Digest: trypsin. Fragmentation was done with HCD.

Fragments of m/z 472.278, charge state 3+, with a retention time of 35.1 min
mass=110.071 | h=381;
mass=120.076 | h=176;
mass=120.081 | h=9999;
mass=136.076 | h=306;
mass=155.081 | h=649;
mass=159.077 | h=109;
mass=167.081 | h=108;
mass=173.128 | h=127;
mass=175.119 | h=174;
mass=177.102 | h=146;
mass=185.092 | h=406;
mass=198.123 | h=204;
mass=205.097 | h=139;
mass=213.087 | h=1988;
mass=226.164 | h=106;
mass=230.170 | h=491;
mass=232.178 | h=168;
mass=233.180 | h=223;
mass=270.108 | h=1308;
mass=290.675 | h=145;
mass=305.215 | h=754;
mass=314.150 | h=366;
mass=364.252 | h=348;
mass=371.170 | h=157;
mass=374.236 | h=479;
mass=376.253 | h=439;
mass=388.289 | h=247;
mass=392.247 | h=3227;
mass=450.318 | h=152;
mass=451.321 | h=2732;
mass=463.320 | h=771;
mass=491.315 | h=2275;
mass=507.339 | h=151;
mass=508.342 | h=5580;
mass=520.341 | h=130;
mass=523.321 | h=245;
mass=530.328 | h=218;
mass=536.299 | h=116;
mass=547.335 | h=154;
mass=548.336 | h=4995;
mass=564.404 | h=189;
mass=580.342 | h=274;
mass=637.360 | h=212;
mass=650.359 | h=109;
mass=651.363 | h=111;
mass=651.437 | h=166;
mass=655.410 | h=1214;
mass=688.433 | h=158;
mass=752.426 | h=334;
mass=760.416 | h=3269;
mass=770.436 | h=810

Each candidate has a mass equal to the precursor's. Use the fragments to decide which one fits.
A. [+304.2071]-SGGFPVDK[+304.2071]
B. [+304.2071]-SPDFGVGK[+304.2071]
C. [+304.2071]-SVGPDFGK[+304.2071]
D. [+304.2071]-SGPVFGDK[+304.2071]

C.

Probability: 0.99
Explained peaks: immonium F = 120.081, GP internal = 155.081, FG-CO internal = 177.102, PD-CO internal = 185.092, FG internal = 205.097, PD internal = 213.087, y1^2+ = 226.164, GPD internal = 270.108, whole tag = 305.215, a1 = 364.252, b1 = 392.247, y1 = 451.321, a2 = 463.320, b2 = 491.315, y2 = 508.342, a3 = 520.341, b3-H2O = 530.328, b3 = 548.336, y3 = 655.410, y4-H2O = 752.426, b5 = 760.416, y4 = 770.436